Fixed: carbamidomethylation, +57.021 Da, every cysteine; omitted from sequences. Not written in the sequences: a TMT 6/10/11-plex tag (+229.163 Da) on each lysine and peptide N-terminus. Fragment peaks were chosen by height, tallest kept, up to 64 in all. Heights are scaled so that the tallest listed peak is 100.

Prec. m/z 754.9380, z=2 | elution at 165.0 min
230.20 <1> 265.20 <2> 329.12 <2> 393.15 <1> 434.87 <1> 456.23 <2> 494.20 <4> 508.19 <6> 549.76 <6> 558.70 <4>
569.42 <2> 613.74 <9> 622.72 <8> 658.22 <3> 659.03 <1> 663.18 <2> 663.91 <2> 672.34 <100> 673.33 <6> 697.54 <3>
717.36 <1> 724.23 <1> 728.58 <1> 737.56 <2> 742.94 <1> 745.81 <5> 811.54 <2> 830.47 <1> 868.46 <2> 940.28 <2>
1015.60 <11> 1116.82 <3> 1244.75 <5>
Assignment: ILLQNGFTQVF 99%
Elemental formula: C69[13C]4H114N15[15N]O18
Calculated mass: 1507.8602 Da
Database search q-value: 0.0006
Protein's organism: Paratrimastix pyriformis
Measured neutral mass: 1507.861 Da
Cleavage: one end was not made by the enzyme
Marked peaks:
230.20 <1>(none) 265.20 <2>(y2) 329.12 <2>(none) 393.15 <1>(none) 434.87 <1>(none) 456.23 <2>(b2) 494.20 <4>(y4) 508.19 <6>(none) 549.76 <6>(none) 558.70 <4>(none)
569.42 <2>(none) 613.74 <9>(none) 622.72 <8>(none) 658.22 <3>(none) 659.03 <1>(none) 663.18 <2>(none) 663.91 <2>(none) 672.34 <100>(none) 673.33 <6>(none) 697.54 <3>(b4)
717.36 <1>(none) 724.23 <1>(none) 728.58 <1>(none) 737.56 <2>(none) 742.94 <1>(none) 745.81 <5>(precursor-18^2) 811.54 <2>(b5) 830.47 <1>(none) 868.46 <2>(none) 940.28 <2>(none)
1015.60 <11>(b7) 1116.82 <3>(b8) 1244.75 <5>(b9)

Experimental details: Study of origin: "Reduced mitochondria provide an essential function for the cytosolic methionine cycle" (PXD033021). Sample from Paratrimastix pyriformis. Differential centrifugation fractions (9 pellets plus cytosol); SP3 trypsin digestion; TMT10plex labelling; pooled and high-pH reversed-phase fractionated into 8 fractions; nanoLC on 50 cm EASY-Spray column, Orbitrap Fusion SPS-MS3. Recorded for this sample: material: cells; tmt channels: differential centrifugation subcellular fractions (LOPIT). The peptides result from digestion with trypsin. The spectra come from Orbitrap Fusion, and fragmentation was by CID. Fragment tolerance: 0.5 m/z.